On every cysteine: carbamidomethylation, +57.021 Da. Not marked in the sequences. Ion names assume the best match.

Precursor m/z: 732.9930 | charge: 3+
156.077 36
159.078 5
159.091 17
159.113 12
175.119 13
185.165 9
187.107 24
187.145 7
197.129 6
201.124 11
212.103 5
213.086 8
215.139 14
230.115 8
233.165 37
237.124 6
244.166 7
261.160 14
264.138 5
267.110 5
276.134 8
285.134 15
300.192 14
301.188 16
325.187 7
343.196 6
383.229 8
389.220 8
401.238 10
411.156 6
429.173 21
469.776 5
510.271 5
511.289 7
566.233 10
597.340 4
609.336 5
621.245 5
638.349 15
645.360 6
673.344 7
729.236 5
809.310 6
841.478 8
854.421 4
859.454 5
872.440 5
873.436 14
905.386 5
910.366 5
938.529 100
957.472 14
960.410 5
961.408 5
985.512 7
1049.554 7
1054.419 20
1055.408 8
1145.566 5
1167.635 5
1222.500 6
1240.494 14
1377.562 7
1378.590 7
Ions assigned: y1 +H at 156.077 | y4 +GSE at 429.173 | y5 +H at 566.233 | y7 +NE at 809.310 | y8 +T at 910.366 | y10 +GS at 1054.419 | y11 +W at 1240.494 | y12 +H at 1377.562 | b2 +LF at 261.160 | b3 +Q at 389.220 | b5 +FH at 673.344 | b7 +FH at 957.472 | y2-H2O at 267.110 | a2 at 233.165 | Imm-W at 159.091
Best match: LFQFHFHWGSTNEHGSEH (near certain)
Modified residues: none; Matched intensity: 32%; Bonds covered: 11 of 17; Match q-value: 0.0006; Species: Homo sapiens; Precursor neutral mass: 2195.957 Da; Order taken from the database: L1-F2, F4-H5, G9-S10, N12-E13, G15-E17

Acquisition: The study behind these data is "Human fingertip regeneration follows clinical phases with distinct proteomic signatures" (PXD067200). Sample: Homo sapiens. The sample: material: wound fluid; clinical group: fingertip amputation wound; treatment: silicone finger cap. For digestion, trypsin was used. Source instrument: Q Exactive HF.